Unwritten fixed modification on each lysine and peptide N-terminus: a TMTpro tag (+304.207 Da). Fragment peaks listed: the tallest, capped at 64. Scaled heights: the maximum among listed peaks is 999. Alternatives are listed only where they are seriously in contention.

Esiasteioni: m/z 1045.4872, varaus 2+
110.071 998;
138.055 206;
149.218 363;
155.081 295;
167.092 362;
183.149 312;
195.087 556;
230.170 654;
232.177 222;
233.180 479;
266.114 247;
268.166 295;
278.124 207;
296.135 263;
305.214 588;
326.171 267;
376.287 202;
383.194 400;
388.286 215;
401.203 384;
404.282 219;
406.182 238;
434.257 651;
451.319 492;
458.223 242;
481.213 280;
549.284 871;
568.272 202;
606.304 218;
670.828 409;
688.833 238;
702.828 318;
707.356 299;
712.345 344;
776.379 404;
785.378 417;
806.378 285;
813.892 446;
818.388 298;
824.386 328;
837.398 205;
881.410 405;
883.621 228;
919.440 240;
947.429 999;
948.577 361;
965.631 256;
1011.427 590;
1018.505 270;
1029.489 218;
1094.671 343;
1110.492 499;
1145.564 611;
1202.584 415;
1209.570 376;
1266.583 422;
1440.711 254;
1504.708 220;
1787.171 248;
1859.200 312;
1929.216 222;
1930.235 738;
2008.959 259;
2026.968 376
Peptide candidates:
- EDGM[+15.9949]EEVVGHTQGPLDG [almost certain, 99%]
Modified residues: oxidation on M4
Calculated monoisotopic mass: 2088.9595 Da
Precursor mass error: +0.2 ppm
Matched intensity: 45%
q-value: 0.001
From protein: Tensin-1 (Tns1, E9Q0S6)
Position in protein: 518-534
Protein's organism: Mus musculus
Measured neutral mass: 2088.960 Da
Residues the ladder does not order: M4-E6, H10-Q12, P14-G17
Explained peaks: b6-CH4SO at 947.429; imm(H) at 110.071; b2 at 549.284; b1 at 434.257; b8-CH4SO at 1145.564; b6 at 1011.427; whole tag at 305.214; b7 at 1110.492; b9 at 1266.583; b9-CH4SO at 1202.584; y9 at 881.410; y4-H2O at 383.194; y4 at 401.203; b8 at 1209.570; y8 at 824.386; b5-CH4SO at 818.388; internal-GPL at 268.166; y8-H2O at 806.378; internal-PLD at 326.171; internal-GHT at 296.135; y5 at 458.223; b3 at 606.304; internal-GHT-H2O at 278.124; y6-H2O at 568.272

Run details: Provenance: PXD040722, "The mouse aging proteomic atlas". The sample derives from Mus musculus. The sample: strain: C57BL/6J; genotype: wild type; mixed in run: ages 6, 15, 24 and 30 months. The sample was digested using trypsin. Note that the instrument was Orbitrap Fusion Lumos.